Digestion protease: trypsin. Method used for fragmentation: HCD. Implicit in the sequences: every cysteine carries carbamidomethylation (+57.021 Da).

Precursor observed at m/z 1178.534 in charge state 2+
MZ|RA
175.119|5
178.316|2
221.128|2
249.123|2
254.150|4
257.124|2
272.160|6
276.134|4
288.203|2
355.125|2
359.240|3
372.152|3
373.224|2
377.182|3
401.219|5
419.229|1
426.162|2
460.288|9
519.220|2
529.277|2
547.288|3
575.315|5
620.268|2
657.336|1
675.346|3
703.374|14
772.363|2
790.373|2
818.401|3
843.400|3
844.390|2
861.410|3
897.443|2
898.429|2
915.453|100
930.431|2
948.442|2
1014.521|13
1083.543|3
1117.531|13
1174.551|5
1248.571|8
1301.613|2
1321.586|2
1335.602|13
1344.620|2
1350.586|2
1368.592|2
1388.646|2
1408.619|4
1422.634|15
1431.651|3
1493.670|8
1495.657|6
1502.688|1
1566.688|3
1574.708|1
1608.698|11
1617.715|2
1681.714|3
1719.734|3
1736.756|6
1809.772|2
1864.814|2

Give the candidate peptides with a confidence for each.
* GLTFQQN(+0.98)ASSM(+15.99)CVPDQDTAIR - 99%

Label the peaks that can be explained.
{"915.45": "y8", "703.37": "y6", "1014.52": "y9", "460.29": "y4", "272.16": "b3", "1495.66": "y13", "401.22": "b4-H2O", "175.12": "y1", "1174.55": "y10", "575.32": "y5", "254.15": "b3-H2O", "276.13": "int FQ", "1408.62": "y12", "861.41": "b8", "1681.71": "y15", "818.40": "y7", "675.35": "b6", "843.40": "b8-H2O", "359.24": "y3", "1566.69": "y14", "1431.65": "y13-CH4SO", "547.29": "b5", "372.15": "int QQN(+0.98)", "377.18": "int TFQ", "790.37": "b7", "948.44": "b9", "519.22": "int FQQN(+0.98)", "529.28": "b5-H2O", "898.43": "y8-NH3", "288.20": "y2", "1321.59": "y11", "249.12": "int TF", "1344.62": "y12-CH4SO", "772.36": "b7-H2O", "257.12": "int QQ", "1617.72": "y15-CH4SO", "1809.77": "y16", "930.43": "b9-H2O", "221.13": "int TF-CO", "897.44": "y8-H2O", "844.39": "b8-NH3", "657.34": "b6-H2O", "1502.69": "y14-CH4SO", "419.23": "b4"}